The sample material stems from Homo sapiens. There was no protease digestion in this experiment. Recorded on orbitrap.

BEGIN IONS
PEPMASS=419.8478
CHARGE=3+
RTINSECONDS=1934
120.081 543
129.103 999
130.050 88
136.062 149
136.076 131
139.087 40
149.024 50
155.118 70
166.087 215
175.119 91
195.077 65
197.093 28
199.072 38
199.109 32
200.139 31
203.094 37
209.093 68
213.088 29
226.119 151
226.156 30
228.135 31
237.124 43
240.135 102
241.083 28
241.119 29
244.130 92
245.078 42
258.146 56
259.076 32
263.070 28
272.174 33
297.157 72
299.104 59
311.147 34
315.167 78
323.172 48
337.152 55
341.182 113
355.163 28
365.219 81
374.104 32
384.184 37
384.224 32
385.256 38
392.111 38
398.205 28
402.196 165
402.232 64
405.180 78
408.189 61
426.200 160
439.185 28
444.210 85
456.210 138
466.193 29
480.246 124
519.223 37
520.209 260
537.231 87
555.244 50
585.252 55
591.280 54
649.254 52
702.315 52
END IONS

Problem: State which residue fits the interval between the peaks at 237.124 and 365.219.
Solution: With a residue mass of 128.095, lysine (K) matches the gap of 128.095.

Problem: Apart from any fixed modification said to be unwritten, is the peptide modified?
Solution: Yes. What should be reported: oxidation on M3.

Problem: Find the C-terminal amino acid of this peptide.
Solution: F, that is, phenylalanine.

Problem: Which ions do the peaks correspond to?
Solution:
166.09 y1 +F
237.12 y2 +A
365.22 y3 +K
480.25 y4 +D
258.15 b2 +KE
405.18 b3 +M[Oxidation]
203.09 b3++
520.21 b4 +D
649.25 b5 +E
591.28 y5-H2O
240.14 b2-H2O
241.12 b2-NH3
341.18 b3-CH4SO
456.21 b4-CH4SO
585.25 b5-CH4SO
315.17 internal DKA
374.10 internal EM[Oxidation]D-H2O
392.11 internal EM[Oxidation]D
444.21 internal EDKA
120.08 F immonium

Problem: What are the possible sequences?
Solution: KEM[Oxidation]DEEDKAF (prob. 0.99)

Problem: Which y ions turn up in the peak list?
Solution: y1, y2, y3 and y4.

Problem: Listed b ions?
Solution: b2, b3, b4 and b5.